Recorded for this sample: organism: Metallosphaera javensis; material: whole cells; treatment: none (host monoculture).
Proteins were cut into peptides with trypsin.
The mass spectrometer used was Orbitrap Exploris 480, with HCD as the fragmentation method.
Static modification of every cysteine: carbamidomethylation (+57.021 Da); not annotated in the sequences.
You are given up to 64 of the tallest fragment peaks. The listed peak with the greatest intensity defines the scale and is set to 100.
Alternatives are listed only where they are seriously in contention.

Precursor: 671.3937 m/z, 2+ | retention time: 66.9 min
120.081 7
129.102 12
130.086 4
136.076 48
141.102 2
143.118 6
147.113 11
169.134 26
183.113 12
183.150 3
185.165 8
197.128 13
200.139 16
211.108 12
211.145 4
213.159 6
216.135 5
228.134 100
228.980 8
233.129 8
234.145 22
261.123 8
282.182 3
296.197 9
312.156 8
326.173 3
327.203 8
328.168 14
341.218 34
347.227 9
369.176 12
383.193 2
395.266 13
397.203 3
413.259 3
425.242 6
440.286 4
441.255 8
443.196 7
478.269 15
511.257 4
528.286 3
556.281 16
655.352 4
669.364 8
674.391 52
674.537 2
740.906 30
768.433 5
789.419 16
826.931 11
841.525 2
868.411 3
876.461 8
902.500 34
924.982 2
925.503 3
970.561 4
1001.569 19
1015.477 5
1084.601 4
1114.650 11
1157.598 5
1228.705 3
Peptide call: INLVLDPVMISK (0.99)
Modified residues: none | Monoisotopic mass: 1340.7738 Da | Cleavages seen: 10 of 11 | Termini: one end was not made by the enzyme | Order taken from the database: P7-V8
Ions assigned: y1-H2O (129.102), y1-NH3 (130.086), y1 (147.113), internal-PV-CO (169.134), internal-LV-CO (185.165), internal-PV (197.128), a2 (200.139), b2-NH3 (211.108), internal-LV (213.159), y2-H2O (216.135), b2 (228.134), y2 (234.145), internal-DPV (312.156), internal-LDP (326.173), internal-NLV (327.203), internal-PVM (328.168), b3 (341.218), y3 (347.227), internal-VLDP (425.242), b4 (440.286), internal-PVMI (441.255), internal-DPVM (443.196), y4 (478.269), internal-PVMIS (528.286), y6 (674.391), y7 (789.419), y8 (902.500), y9 (1001.569), y10 (1114.650), y11 (1228.705)